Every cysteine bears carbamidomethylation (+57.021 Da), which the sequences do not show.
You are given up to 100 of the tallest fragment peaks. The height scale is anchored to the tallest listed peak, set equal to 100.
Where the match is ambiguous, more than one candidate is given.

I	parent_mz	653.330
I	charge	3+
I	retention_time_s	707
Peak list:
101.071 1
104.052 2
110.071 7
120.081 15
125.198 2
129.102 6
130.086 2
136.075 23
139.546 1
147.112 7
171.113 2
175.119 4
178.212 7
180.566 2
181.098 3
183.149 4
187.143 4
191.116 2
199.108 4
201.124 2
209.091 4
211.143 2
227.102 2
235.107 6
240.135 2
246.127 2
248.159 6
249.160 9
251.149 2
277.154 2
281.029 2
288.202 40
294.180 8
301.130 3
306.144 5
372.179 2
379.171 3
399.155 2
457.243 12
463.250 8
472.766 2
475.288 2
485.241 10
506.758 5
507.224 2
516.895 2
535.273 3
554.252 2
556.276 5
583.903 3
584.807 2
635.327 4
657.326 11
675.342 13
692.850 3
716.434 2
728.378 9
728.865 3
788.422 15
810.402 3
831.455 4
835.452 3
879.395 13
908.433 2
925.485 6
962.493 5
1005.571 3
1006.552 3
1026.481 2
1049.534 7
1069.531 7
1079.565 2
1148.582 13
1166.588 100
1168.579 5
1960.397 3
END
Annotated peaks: 175.12 (y1), 288.20 (y2), 675.34 (y6), 788.42 (y7), 925.49 (y8), 463.25 (y8 2+), 506.76 (y9 2+), 1069.53 (y10), 535.27 (y10 2+), 1166.59 (y11), 657.33 (y12 2+), 728.38 (y14 2+), 227.10 (b2), 692.85 (b13 2+), 1148.58 (y11-H2O), 209.09 (b2-H2O), 485.24 (b4-H2O), 556.28 (b5-H2O), 199.11 (a2), 183.15 (PL-CO internal), 211.14 (PL internal), 235.11 (YA internal), 249.16 (LY-CO internal), 251.15 (HL internal), 277.15 (LY internal), 306.14 (YAA internal), 379.17 (PGSH internal), 110.07 (H immonium), 120.08 (F immonium), 136.08 (Y immonium)
Sequence: EPLYAAFPGSHLTNGDLR, firm, 99%
PTMs: none
Theoretical neutral mass: 1956.9694 Da
Share of listed intensity explained: 68%
Bond coverage: 12 of 17
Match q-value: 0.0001
Measured neutral mass: 1956.968 Da
Residues whose order the peaks leave open: E1-P2, L3-Y4, N14-D16

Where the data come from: Cell line proteomes, deep-scale with peptide fractionation; LC-MS/MS on an Orbitrap Fusion Lumos; reanalysed with MaxQuant. enzyme=trypsin. The spectra were recorded on Orbitrap Fusion Lumos.